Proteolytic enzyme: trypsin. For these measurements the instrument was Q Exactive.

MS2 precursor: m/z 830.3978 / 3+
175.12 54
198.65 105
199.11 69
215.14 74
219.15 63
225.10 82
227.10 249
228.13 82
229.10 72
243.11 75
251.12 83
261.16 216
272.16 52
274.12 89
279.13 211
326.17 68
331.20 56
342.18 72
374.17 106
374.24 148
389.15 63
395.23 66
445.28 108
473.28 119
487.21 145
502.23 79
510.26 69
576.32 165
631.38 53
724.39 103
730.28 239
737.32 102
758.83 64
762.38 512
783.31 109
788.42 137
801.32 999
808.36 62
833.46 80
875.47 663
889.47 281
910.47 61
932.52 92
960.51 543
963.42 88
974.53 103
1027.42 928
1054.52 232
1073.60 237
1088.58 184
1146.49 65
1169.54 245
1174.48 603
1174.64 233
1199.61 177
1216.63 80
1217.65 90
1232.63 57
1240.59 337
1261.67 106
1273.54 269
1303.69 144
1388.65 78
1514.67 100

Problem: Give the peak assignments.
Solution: {"y2": 261.16, "y3": 374.24, "y4": 445.28, "y5": 576.32, "y7": 762.38, "y8": 875.47, "y9": 974.53, "y10": 1088.58, "y11": 1216.63, "b2": 225.10, "b7": 730.28, "b8": 801.32, "b10": 1027.42, "b11": 1174.48, "y11-NH3": 1199.61, "b8-CH4SO": 737.32, "b8-H2O": 783.31, "b10-CH4SO": 963.42, "a11": 1146.49, "internal-PE-CO": 199.11, "internal-PE": 227.10, "internal-VQ": 228.13, "internal-QN": 243.11, "internal-VQN": 342.18, "internal-PEF": 374.17, "internal-GEMA": 389.15}

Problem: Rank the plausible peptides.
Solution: HSAM[Oxidation]TADAPEFVQNVLGEMALNK, almost certain, 99%
Probably mixed in: AAMFADGSWTLDTFK, charge 2, m/z 830.89; its peaks: b3 274.12, y3 395.23, y4 510.26, y6 724.39, y7 910.47, y9 1054.52, y10 1169.54, y11 1240.59